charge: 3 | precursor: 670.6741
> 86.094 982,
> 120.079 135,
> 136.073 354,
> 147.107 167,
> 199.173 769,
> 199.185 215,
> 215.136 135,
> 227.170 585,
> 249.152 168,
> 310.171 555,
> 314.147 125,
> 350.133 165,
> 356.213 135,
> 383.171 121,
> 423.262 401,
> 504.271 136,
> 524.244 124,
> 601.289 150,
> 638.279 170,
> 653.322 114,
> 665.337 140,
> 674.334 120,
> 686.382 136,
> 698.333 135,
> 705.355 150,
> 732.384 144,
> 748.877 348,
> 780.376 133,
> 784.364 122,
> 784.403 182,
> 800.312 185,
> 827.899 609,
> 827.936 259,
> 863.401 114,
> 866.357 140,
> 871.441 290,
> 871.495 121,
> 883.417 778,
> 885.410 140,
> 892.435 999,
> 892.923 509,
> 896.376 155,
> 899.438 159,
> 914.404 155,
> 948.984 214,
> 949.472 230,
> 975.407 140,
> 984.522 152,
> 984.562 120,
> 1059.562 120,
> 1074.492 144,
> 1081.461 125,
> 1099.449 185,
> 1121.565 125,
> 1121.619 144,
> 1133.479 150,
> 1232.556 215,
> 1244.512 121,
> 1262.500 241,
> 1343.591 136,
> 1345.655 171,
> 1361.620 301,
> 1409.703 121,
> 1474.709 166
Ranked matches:
#1 ILESASSNSHLADYVLYK (prob. 0.99)
PTMs: none | Elemental formula: C90H140N22O30 | Calculated monoisotopic mass: 2009.0106 Da | Error: -5.0 ppm | Matched intensity: 42% | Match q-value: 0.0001 | Source protein: Alpha-mannosidase 2 (MAN2A1, Q16706) | Residues: 720-737 | Protein's organism: Homo sapiens | Neutral mass: 2009.000 Da | Residues whose order the peaks leave open: S7-S9, A12-V15, Y17-K18
Fragment ions: 86.094 = imm(L/I), 310.171 = y2, 350.133 = int ADY, 356.213 = b3, 423.262 = y3, 653.322 = y11-NH3(2+), 705.355 = y12(2+), 748.877 = y13(2+), 784.403 = y14(2+), 827.899 = y15(2+), 871.441 = y7, 883.417 = y16-H2O(2+), 892.435 = y16(2+), 948.984 = y17(2+), 984.522 = y8, 1121.565 = b11-H2O, 1121.619 = y9, 1409.703 = y12

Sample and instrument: In terms of species, the sample is from Homo sapiens. Tryptic digest of 4 µg cell lysate injected directly onto a 2 m, 100 µm i.d. monolithic silica C18 capillary column; 8 h gradient at 500 nL/min; TripleTOF 5600. Experimental condition: strain: 201B7 induced pluripotent stem cell line (passage 32); material: cell lysate tryptic digest. Protease used: trypsin. Note that the instrument was TripleTOF 5600.